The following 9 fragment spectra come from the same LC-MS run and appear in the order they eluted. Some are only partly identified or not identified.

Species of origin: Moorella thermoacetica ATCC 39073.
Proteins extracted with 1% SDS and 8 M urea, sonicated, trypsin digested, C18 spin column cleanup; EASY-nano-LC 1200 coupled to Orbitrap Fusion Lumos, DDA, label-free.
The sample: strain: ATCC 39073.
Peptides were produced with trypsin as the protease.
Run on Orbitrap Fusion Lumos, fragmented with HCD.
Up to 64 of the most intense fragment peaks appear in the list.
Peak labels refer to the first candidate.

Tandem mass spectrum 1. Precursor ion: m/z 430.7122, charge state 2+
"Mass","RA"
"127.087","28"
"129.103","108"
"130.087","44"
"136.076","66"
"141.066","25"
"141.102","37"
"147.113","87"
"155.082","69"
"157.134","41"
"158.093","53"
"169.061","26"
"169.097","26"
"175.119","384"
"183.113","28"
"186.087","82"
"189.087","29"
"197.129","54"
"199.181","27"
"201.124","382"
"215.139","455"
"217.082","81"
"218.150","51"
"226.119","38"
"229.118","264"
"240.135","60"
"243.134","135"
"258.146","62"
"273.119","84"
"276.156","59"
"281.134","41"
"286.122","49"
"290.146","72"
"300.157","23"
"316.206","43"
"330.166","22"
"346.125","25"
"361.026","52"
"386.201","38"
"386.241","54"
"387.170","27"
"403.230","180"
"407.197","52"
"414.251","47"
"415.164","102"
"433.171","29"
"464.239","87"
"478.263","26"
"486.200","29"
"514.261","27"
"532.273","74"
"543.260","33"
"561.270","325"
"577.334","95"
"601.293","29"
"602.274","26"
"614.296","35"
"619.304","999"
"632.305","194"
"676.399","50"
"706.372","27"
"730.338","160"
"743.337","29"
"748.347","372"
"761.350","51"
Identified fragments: no ion series assigned
Leading candidate: unknown
Some peaks fit a peptide that may have been co-isolated: LESEIDR, charge 2, m/z 431.22; its peaks: 175.119 (y1); 243.134 (b2); 290.146 (y2); 330.166 (b3); 403.230 (y3); 532.273 (y4); 619.304 (y5); 748.347 (y6)

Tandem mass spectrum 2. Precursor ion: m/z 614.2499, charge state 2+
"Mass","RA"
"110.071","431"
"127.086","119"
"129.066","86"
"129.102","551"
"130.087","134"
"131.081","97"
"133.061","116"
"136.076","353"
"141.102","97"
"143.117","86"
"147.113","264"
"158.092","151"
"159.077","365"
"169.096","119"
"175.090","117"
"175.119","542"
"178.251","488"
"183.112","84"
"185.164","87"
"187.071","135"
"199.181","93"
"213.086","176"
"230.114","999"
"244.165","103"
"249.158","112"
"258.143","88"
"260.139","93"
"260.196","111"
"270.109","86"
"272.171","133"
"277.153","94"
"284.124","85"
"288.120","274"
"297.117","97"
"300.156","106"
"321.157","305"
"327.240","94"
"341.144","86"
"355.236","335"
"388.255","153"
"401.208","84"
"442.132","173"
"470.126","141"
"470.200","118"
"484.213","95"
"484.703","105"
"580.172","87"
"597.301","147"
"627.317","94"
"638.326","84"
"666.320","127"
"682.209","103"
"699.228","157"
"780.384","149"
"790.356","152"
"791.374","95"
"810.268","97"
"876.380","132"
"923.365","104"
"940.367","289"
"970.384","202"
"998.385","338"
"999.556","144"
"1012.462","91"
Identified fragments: no ion series assigned
Leading candidate: no peptide assigned

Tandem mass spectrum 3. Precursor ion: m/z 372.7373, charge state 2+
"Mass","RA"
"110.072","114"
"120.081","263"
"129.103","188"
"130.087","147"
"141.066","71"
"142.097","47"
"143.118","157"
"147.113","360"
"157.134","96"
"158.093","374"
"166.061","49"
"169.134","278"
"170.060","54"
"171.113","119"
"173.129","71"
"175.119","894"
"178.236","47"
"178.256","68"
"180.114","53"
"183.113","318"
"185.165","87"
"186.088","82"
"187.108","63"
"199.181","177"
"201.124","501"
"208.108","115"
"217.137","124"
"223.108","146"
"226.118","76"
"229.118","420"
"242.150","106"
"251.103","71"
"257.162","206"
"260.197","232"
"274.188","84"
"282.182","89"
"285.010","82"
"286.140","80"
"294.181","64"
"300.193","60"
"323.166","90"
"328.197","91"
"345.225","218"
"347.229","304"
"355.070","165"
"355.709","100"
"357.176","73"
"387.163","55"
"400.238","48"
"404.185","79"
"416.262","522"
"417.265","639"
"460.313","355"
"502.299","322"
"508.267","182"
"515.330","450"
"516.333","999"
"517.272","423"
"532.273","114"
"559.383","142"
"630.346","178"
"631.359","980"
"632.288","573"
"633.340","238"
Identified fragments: 147.113 (y1); 260.197 (y2); 347.229 (y3); 460.313 (y4); 559.383 (y5); 186.088 (b2); 129.103 (y1-H2O); 130.087 (y1-NH3); 158.093 (a2); 257.162 (a3)
Leading candidate: NAVLSIK
Conf.: highly likely, 85%
Lower-ranked matches: n/a
PTMs: none | Elemental formula: C33H61N9O10 | Calculated monoisotopic mass: 743.4541 Da

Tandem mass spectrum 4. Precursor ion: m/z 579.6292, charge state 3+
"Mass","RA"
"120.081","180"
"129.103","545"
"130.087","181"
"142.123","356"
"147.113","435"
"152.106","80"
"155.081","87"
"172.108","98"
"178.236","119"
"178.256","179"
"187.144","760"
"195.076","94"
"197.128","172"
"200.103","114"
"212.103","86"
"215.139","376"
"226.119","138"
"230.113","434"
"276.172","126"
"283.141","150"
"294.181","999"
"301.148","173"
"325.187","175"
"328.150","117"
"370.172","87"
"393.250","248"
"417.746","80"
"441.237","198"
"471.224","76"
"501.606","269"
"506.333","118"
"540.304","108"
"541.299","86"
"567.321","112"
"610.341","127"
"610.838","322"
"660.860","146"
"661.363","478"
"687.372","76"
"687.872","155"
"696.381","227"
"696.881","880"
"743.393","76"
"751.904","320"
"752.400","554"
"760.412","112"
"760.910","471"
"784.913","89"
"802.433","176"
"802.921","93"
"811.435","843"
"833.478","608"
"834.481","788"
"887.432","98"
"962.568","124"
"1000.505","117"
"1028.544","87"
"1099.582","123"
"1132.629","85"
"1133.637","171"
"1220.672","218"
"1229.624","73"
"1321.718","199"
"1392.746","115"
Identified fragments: no ion series assigned
Leading candidate: no peptide assigned
Some peaks fit a peptide that may have been co-isolated: ITQATSGNKPTEIVFK, charge 3, m/z 578.65; its peaks: 147.113 (y1); 215.139 (b2); 294.181 (y2); 393.250 (y3); 506.333 (y4); 833.478 (y7); 1099.582 (b11); 1132.629 (y10)

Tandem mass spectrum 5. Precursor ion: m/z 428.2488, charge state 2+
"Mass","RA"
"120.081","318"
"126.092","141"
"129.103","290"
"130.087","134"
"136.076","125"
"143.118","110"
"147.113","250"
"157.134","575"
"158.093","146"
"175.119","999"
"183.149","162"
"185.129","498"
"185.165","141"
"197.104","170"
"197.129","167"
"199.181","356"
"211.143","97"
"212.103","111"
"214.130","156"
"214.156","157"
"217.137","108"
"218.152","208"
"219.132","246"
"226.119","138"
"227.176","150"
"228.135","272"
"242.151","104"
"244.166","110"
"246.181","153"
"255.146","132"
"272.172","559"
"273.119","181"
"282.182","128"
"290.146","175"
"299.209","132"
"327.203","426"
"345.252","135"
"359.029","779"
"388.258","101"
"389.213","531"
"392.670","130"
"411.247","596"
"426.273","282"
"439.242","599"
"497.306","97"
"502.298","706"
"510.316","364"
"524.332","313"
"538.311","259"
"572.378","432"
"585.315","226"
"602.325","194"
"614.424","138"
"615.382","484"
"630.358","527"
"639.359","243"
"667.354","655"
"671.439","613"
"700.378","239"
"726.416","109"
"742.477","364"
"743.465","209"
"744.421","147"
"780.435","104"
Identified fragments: no ion series assigned
Leading candidate: unidentified
Some peaks fit a peptide that may have been co-isolated: GRPQVEILVDR, charge 3, m/z 427.91; its peaks: 175.119 (y1); 214.130 (b2); 290.146 (y2); 389.213 (y3); 439.242 (b4); 502.298 (y4); 538.311 (b5); 615.382 (y5); 667.354 (b6); 744.421 (y6); 780.435 (b7)

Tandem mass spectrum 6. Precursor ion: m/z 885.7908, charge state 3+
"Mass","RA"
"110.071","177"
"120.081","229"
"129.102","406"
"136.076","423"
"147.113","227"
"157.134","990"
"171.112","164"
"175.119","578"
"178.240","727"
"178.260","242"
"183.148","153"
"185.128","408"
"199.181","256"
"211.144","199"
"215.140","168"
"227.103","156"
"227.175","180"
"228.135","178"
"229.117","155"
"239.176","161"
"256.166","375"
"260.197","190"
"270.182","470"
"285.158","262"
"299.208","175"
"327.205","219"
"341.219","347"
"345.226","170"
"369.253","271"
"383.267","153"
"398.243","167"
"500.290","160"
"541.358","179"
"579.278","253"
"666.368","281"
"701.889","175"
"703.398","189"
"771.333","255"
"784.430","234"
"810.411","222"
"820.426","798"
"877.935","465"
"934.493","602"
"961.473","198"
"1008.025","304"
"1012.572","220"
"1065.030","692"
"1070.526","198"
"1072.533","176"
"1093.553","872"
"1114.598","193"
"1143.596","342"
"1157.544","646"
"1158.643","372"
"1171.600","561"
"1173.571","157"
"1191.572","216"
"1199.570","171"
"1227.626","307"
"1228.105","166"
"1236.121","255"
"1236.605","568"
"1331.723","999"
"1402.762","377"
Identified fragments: 175.119 (y1); 541.358 (y4); 934.493 (y7); 820.426 (y13^2+); 877.935 (y14^2+); 1008.025 (y16^2+); 1065.030 (y17^2+); 1171.600 (y20^2+); 1236.121 (y21^2+); 185.128 (b2); 157.134 (a2); 120.081 (Imm-F); 136.076 (Imm-Y)
Leading candidate: ALEGGVNFIDTAQIYETYEPIRR
Conf.: highly likely, 90%
Lower-ranked matches: n/a
PTMs: none | Elemental formula: C119H183N31O38 | Calculated monoisotopic mass: 2654.3340 Da

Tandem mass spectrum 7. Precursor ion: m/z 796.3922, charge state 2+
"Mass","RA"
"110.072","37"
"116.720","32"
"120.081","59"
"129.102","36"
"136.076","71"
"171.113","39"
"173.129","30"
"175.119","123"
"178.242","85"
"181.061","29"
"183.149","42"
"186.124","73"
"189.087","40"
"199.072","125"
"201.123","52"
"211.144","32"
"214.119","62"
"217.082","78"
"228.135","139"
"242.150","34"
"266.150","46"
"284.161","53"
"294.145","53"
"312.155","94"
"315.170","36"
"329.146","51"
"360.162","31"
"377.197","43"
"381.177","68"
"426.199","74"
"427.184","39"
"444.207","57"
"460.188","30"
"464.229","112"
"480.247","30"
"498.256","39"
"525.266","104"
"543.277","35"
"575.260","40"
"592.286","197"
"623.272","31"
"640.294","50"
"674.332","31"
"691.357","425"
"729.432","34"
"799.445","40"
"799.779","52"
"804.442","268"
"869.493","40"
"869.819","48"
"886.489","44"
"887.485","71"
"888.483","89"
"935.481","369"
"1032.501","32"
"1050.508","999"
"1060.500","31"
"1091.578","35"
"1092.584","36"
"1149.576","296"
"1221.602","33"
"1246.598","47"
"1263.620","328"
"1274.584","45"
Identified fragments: no ion series assigned
Leading candidate: none found
Some peaks fit a peptide that may have been co-isolated: ESINVDMIVQSAMR, charge 2, m/z 796.89; its peaks: 175.119 (y1); 217.082 (b2); 377.197 (y3); 444.207 (b4); 464.229 (y4); 543.277 (b5); 592.286 (y5); 691.357 (y6); 804.442 (y7); 935.481 (y8); 1050.508 (y9); 1149.576 (y10); 1263.620 (y11)

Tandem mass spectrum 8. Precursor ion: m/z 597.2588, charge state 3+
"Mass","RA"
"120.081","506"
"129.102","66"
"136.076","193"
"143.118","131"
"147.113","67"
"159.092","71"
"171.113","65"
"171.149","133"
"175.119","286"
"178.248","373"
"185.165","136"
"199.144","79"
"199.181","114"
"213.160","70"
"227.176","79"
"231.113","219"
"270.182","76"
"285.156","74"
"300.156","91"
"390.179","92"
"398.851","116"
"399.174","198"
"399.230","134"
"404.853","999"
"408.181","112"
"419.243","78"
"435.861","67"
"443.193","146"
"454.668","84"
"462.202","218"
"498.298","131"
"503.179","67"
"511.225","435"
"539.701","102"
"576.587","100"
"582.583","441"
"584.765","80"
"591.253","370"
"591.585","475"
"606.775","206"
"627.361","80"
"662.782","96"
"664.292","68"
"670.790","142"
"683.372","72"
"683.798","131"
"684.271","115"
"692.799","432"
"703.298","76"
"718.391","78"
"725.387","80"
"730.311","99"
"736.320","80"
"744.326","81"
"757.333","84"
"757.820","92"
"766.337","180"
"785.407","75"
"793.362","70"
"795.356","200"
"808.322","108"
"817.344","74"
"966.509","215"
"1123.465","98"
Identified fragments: no ion series assigned
Leading candidate: not identified

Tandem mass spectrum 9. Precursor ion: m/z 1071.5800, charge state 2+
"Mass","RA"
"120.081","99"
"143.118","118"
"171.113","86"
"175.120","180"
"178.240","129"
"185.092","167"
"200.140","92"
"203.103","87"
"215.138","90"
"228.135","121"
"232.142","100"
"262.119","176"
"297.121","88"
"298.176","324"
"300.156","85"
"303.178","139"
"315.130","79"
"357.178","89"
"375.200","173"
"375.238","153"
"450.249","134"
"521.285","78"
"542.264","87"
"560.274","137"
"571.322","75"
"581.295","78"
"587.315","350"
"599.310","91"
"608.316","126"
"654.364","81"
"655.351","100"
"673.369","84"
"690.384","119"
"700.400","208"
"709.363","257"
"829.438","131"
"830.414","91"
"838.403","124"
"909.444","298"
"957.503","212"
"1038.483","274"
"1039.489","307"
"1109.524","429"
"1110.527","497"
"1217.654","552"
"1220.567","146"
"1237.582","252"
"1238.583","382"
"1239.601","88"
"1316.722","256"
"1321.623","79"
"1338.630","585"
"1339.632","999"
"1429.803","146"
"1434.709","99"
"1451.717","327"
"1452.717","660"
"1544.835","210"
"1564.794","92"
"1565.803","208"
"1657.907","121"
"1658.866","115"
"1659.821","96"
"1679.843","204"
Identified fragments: 175.120 (y1); 375.238 (y3); 587.315 (y5); 700.400 (y6); 829.438 (y7); 957.503 (y8); 1217.654 (y10); 1316.722 (y11); 1429.803 (y12); 1544.835 (y13); 1657.907 (y14); 171.113 (b2); 300.156 (b3); 357.178 (b4); 581.295 (b6-NH3); 143.118 (a2); 297.121 (EGQ-H2O internal); 315.130 (EGQ internal); 120.081 (Imm-F)
Leading candidate: GLEGQLDLVFLQELPDSLR
Conf.: almost certain, 99%
Lower-ranked matches: n/a
PTMs: none | Elemental formula: C96H156N24O31 | Calculated monoisotopic mass: 2141.1368 Da
Looks chimeric with: TTLFNLLTQAEAETSAFAGR, charge 2, m/z 1071.05; its peaks: 203.103 (b2); 232.142 (y2); 303.178 (y3); 450.249 (y4); 521.285 (y5); 608.316 (y6); 690.384 (b6); 709.363 (y7); 838.403 (y8); 909.444 (y9); 1038.483 (y10); 1109.524 (y11); 1237.582 (y12); 1338.630 (y13); 1451.717 (y14); 1564.794 (y15)